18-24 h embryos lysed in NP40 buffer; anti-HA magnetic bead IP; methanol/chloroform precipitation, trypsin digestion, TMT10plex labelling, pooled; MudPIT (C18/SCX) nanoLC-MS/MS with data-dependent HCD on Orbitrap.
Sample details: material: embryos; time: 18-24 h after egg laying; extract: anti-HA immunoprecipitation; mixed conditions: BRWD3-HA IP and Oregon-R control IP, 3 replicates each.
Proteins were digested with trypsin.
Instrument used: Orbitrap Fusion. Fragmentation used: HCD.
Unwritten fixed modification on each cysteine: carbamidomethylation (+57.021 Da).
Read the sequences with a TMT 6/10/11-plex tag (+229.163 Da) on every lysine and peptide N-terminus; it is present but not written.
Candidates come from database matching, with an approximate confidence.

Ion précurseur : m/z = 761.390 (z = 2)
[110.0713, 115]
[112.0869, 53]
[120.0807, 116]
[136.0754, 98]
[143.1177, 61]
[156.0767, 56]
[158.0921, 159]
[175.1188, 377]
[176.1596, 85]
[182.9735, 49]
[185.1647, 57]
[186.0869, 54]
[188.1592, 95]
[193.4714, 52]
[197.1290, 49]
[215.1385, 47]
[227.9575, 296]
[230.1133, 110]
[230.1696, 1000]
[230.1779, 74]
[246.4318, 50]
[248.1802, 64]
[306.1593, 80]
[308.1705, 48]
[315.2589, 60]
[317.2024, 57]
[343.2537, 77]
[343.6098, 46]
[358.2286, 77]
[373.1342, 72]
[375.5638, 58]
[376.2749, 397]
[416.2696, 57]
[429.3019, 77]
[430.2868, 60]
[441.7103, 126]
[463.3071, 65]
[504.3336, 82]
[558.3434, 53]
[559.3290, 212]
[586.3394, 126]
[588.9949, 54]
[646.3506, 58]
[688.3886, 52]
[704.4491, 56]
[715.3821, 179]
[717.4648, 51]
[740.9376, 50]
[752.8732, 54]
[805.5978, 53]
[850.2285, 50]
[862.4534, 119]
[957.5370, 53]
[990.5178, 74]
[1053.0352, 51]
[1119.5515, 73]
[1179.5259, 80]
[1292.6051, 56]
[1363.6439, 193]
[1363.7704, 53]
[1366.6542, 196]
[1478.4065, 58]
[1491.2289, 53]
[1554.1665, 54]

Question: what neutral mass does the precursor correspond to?
Neutral mass: 1520.765 Da; formula: (m/z − 1.00728) × 2.

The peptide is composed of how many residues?
Number of residues: 10.

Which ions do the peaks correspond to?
{"imm R-NH3": 112.0869, "imm F": 120.0807, "y1-NH3": 158.0921, "y1": 175.1188, "intact tag": 230.1696, "a1": 315.2589, "b1": 343.2537, "int NEE": 373.1342, "a2": 429.3019, "a3": 558.3434, "b3": 586.3394, "b4": 715.3821, "precursor-NH3++": 752.8732, "b5": 862.4534, "b6": 990.5178, "b7": 1119.5515, "y9": 1179.5259}

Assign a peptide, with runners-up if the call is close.
1) LNEEFQEVER	0.99

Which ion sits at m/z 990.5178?
Peak m/z 990.5178 -> b6: the first 6 residues (LNEEFQ), charge 1+.

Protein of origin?
Protein lava lamp (lva, Q8MSS1), residues 1610 to 1619.